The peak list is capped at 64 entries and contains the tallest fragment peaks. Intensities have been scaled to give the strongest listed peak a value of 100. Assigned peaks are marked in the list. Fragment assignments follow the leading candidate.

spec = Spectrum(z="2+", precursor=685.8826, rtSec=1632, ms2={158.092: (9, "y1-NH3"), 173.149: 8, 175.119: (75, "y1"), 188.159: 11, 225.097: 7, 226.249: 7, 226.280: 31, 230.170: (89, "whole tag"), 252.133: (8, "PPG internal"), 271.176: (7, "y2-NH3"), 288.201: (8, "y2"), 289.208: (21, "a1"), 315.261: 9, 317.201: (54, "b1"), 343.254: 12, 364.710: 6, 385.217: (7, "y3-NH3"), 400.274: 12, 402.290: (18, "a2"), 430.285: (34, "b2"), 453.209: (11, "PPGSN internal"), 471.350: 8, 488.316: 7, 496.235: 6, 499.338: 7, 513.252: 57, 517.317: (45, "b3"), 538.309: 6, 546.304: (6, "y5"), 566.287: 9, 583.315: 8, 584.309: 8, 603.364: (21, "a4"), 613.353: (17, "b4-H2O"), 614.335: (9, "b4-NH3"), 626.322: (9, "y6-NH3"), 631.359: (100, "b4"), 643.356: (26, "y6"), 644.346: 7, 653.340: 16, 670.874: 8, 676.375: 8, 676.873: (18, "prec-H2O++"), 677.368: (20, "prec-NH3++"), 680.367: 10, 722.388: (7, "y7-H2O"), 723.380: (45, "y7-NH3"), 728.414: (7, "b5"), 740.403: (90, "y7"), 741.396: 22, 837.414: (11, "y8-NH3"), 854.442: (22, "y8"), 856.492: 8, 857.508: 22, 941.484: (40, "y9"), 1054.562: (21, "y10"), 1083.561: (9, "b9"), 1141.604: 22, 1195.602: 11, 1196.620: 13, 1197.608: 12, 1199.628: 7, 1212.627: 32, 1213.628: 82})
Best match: [TMT6plex]-SISNPPGSNLR
Posterior probability: 0.99
Theoretical neutral mass: 1369.7517 Da
Bond coverage: 8 of 10
Measured neutral mass: 1369.751 Da
Stretches of unproven order: G7-N9

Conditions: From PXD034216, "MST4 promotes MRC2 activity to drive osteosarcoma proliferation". Organism of origin: Homo sapiens. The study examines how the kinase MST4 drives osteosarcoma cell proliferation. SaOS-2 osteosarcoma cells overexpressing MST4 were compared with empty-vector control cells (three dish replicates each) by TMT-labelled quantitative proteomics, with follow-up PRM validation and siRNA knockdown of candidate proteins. Conditions of this sample: strain: SaOS-2; material: osteosarcoma cells; tmt mix: MST4 overexpression and empty vector control, three replicates each. Proteins were subjected to digestion with trypsin. Run on Orbitrap Fusion, fragmented with HCD.